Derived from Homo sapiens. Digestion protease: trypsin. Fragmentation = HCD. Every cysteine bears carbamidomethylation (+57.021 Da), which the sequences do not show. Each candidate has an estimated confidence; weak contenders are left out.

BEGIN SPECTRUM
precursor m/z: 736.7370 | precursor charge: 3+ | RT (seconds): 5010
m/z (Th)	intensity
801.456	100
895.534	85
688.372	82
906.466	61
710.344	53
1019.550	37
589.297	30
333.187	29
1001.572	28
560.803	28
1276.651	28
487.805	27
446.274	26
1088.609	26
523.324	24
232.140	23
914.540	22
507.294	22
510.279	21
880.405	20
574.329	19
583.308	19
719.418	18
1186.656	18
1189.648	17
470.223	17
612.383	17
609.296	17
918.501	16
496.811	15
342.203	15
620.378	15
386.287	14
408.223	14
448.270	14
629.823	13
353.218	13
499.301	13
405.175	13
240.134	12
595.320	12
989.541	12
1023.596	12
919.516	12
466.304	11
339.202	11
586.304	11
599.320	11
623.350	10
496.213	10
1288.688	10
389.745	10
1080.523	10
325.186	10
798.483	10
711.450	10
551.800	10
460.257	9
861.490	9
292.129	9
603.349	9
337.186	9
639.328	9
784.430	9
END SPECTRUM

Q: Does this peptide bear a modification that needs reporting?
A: Yes. The peptide carries the following: carbamylation on the N-terminus.

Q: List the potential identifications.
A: (carb)-DSIHLTPVLTSSILNQLTGR
ID confidence: 99%

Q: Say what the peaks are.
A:
- 232.140: y2
- 333.187: y3
- 446.274: y4
- 496.213: b4
- 510.279: b9++
- 551.800: b10-H2O++
- 560.803: b10++
- 574.329: y5
- 609.296: b5
- 688.372: y6
- 710.344: b6
- 784.430: y7-NH3
- 801.456: y7
- 906.466: b8
- 914.540: y8
- 1001.572: y9
- 1019.550: b9
- 1088.609: y10
- 1189.648: y11
- 1276.651: b12-H2O